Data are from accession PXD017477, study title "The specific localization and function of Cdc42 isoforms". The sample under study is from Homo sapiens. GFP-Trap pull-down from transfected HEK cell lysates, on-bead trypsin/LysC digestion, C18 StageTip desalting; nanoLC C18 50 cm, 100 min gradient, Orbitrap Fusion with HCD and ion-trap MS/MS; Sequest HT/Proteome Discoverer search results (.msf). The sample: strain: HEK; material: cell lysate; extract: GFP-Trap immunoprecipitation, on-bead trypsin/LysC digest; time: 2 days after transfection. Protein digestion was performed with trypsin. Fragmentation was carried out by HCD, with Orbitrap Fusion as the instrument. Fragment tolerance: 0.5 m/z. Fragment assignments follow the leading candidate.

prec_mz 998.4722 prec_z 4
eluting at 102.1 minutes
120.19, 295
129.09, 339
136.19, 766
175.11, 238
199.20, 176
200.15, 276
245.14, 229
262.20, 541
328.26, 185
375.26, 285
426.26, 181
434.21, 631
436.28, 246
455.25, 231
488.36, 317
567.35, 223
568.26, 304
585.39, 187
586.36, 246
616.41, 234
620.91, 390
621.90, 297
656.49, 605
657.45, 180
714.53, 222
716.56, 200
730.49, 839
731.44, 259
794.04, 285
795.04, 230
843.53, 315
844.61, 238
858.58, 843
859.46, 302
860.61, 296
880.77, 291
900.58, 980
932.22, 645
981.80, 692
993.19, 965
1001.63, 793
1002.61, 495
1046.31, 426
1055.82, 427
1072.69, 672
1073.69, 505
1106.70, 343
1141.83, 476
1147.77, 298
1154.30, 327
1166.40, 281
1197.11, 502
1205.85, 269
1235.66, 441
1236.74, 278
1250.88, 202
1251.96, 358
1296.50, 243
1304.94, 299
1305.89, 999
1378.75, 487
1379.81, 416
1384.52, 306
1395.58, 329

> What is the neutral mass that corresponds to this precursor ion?
3989.860 Da, which is the difference m/z − 1.00728 multiplied by 4.

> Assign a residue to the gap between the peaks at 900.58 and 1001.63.
Between the peaks lies a gap of 101.05, matching threonine (T), for which the residue mass is 101.05.

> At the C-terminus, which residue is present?
That is arginine (R).

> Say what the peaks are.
[(175.11, "y1 +R"), (262.20, "y2 +S"), (375.26, "y3 +I"), (488.36, "y4 +L"), (616.41, "y5 +Q"), (730.49, "y6 +N"), (843.53, "y7 +I"), (900.58, "y8 +G"), (1001.63, "y9 +T"), (1072.69, "y10 +A"), (1235.66, "y11 +Y"), (620.91, "b10^2+"), (656.49, "b11^2+ +A"), (794.04, "b13^2+ +FQ"), (858.58, "b14^2+ +E"), (932.22, "b15^2+ +F"), (981.80, "b16^2+ +V"), (1046.31, "b17^2+ +E"), (1197.11, "b20^2+ +SQS"), (1304.94, "b22^2+ +TD"), (1378.75, "b23^2+ +F"), (245.14, "y2-NH3"), (129.09, "a1"), (120.19, "immonium F"), (136.19, "immonium Y"), (731.44, "y6 13C"), (1002.61, "y9 13C"), (1073.69, "y10 13C"), (1236.74, "y11 13C")]

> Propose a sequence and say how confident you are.
RFHNQQDAENAFQEFVESQSTDFYATGINQLISR
Chance of being right: 0.99
Other possibilities: -